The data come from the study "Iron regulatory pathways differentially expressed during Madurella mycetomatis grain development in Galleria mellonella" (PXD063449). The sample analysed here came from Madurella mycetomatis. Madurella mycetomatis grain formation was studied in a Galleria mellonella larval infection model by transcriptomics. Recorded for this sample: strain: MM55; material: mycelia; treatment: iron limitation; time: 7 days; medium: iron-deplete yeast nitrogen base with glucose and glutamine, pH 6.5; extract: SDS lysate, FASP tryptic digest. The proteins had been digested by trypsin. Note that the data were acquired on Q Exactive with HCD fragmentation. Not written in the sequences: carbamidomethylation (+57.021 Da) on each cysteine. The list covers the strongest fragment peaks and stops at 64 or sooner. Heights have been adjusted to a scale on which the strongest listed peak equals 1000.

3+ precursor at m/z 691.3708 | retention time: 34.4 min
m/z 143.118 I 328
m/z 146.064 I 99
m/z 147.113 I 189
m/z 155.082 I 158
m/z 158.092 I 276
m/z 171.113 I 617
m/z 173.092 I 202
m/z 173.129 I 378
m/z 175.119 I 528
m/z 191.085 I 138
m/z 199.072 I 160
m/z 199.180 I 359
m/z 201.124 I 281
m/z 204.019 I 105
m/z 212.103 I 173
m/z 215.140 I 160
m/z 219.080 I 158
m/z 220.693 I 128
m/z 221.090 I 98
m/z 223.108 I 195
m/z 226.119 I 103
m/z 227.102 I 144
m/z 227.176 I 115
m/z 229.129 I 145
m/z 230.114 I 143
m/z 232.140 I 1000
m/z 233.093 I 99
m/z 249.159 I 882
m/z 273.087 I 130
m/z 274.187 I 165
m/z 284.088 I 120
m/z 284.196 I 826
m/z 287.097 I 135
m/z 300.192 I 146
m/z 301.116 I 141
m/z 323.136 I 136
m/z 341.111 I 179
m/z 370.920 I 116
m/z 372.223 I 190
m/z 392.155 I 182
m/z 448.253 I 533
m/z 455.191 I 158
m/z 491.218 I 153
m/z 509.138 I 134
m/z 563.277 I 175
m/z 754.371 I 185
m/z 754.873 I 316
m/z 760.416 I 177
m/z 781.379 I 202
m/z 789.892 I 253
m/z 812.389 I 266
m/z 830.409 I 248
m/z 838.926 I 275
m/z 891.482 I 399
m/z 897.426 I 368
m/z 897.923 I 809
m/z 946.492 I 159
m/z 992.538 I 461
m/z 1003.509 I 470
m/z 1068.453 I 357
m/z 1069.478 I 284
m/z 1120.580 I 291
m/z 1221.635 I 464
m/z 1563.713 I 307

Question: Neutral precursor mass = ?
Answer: Taking the proton mass 1.00728 off the m/z and then multiplying by 3 gives 2071.091 Da.

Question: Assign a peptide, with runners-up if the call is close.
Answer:
#1 GILLPGGQDTQTTVKDTATR | very strong, 99%

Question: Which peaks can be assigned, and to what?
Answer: 143.118 a2+, 158.092 y1-NH3+, 171.113 b2+, 175.119 y1+, 212.103 internal-PGG, 284.196 b3+, 301.116 internal-GQD, 448.253 y4+, 455.191 internal-PGGQD, 563.277 y5+, 781.379 y15-NH3++, 789.892 y15++, 891.482 y8+, 992.538 y9+, 1120.580 y10+, 1221.635 y11+

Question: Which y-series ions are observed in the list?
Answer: y1, y4, y5, y8, y9, y10, y11 and y15.

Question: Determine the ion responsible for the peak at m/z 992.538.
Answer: That's y9+ at m/z 992.538, in other words the last 9 residues (TTVKDTATR), charge 1+.

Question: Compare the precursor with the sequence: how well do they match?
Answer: Taking 691.3709 as the calculated m/z, the error equals -0.2 ppm.